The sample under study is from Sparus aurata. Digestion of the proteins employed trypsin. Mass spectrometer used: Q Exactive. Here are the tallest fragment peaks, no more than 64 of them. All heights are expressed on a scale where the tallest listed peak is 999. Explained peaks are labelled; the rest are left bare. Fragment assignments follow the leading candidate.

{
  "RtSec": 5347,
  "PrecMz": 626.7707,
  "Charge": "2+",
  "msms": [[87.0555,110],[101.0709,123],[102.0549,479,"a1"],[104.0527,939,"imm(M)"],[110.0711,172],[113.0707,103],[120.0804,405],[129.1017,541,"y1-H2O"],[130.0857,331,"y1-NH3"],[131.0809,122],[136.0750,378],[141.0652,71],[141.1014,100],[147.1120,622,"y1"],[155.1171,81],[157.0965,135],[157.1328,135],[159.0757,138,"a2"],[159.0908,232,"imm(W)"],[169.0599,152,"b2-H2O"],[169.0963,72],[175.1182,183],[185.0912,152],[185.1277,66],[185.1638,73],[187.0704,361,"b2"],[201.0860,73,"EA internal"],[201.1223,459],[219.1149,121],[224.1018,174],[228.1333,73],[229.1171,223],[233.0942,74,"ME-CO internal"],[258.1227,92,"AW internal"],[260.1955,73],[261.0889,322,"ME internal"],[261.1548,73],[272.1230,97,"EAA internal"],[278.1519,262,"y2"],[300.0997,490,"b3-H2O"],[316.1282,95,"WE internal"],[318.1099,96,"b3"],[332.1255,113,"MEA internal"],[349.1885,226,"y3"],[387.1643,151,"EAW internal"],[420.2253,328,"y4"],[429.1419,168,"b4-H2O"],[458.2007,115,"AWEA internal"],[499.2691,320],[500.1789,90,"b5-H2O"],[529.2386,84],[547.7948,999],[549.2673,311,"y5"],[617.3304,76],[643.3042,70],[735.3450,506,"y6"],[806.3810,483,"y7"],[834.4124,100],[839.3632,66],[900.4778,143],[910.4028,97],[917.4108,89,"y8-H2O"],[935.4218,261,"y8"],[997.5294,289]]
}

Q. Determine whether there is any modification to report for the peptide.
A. The answer is no.

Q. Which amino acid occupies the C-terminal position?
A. Lysine, K.

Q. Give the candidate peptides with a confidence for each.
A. EGMEAWEAAMK (99%)

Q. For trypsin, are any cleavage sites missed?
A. No missed cleavages.

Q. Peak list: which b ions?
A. b2 and b3.

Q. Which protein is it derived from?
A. Cytoplasmic dynein 1 heavy chain 1 (DYNC1H1, A0A671V6I0), residues 539 to 549.

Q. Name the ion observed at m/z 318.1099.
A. m/z 318.1099 is assigned as b3, that is, the first 3 residues (EGM), charge 1+.